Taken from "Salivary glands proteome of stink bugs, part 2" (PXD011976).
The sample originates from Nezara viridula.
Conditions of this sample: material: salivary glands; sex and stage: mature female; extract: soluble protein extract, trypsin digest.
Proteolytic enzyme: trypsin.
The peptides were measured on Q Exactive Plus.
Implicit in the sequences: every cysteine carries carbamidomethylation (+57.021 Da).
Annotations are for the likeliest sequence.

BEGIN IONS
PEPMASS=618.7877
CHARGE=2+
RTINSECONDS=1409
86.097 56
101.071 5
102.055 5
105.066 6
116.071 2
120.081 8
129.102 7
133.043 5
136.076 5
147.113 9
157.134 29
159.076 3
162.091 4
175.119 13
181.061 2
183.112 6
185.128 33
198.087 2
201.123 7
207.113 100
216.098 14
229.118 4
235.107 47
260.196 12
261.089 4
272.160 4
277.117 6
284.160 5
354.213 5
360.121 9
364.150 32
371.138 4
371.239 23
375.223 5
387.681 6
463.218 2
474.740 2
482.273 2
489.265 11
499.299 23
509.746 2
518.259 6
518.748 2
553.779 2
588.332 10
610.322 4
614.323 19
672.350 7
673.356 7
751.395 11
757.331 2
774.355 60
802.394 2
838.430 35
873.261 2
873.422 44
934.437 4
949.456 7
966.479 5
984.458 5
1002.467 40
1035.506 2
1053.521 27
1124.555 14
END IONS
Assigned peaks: 101.071 -> imm. Q, 102.055 -> imm. E, 120.081 -> imm. F, 133.043 -> imm. C(cam), 175.119 -> y1, 201.123 -> int EV-CO, 207.113 -> a2, 229.118 -> int EV, 235.107 -> b2, 277.117 -> int FE, 354.213 -> y3-NH3, 364.150 -> b3, 371.239 -> y3, 387.681 -> y6(2+), 463.218 -> b4, 482.273 -> y4-NH3, 499.299 -> y4, 614.323 -> y5, 757.331 -> y6-NH3, 774.355 -> y6, 873.422 -> y7, 984.458 -> y8-H2O, 1002.467 -> y8
Best match: SFEVCDQPVR - high
Modifications: only the fixed ones
Chemical formula: C52H81N15O18S
Precursor error: +0.3 ppm
Matched intensity: 54%
Precursor neutral mass: 1235.561 Da
Residues the ladder does not order: S1-F2, P8-V9
Probably co-isolated: IASQSYVNDLK [z=2] - 147.113 -> y1, 185.128 -> b2, 260.196 -> y2, 272.160 -> b3, 375.223 -> y3, 489.265 -> y4, 588.332 -> y5, 751.395 -> y6, 838.430 -> y7, 1053.521 -> y9, 1124.555 -> y10